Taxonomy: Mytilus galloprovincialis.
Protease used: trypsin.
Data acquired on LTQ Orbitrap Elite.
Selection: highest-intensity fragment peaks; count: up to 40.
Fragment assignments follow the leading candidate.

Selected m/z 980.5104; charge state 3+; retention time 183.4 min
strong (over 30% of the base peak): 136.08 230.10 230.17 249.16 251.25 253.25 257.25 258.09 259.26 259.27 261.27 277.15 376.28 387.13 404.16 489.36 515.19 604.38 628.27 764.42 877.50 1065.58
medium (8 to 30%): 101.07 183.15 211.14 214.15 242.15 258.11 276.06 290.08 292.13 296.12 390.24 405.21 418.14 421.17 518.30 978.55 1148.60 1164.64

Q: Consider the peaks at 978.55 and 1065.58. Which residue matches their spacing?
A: The separation is 87.03, consistent with serine (S) at residue mass 87.03.

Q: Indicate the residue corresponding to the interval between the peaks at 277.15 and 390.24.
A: The spacing of 113.09 matches leucine or isoleucine (L/I), whose residue mass is 113.08.

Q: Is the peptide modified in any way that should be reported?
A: Yep: carbamidomethylation on C11, carbamidomethylation on C19 and a TMT 6/10/11-plex tag on K22.

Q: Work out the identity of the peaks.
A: 376.28 is y1 +K(+229.16) | 489.36 is y2 +I | 604.38 is y3 +D | 764.42 is y4 +C(+57.02) | 877.50 is y5 +L | 978.55 is y6 +T | 1065.58 is y7 +S | 1164.64 is y8 +V | 277.15 is b2 +YL | 390.24 is b3 +L | 518.30 is b4 +Q | 1148.60 is b9 | 249.16 is a2 | 183.15 is internal PI-CO | 211.14 is internal PI | 214.15 is internal LQ-CO | 230.10 is internal PC(+57.02)-CO | 242.15 is internal LQ | 258.09 is internal PC(+57.02) | 258.11 is internal QE | 276.06 is internal C(+57.02)D | 290.08 is internal C(+57.02)E | 292.13 is internal QY | 387.13 is internal PC(+57.02)E | 405.21 is internal LQY | 418.14 is internal C(+57.02)EQ | 421.17 is internal YQE | 515.19 is internal PC(+57.02)EQ | 628.27 is internal PC(+57.02)EQL | 101.07 is immonium Q | 136.08 is immonium Y | 230.17 is intact tag

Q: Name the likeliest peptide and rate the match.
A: YLLQYQEPIPC(+57.02)EQLVSTLC(+57.02)DIK(+229.16)
Assignment confidence: 99%
Alternatives: -

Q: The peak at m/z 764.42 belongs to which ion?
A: The ion observed at m/z 764.42 is y4. It represents the last 4 residues (CDIK), charge 1+.

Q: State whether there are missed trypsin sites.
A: No, none.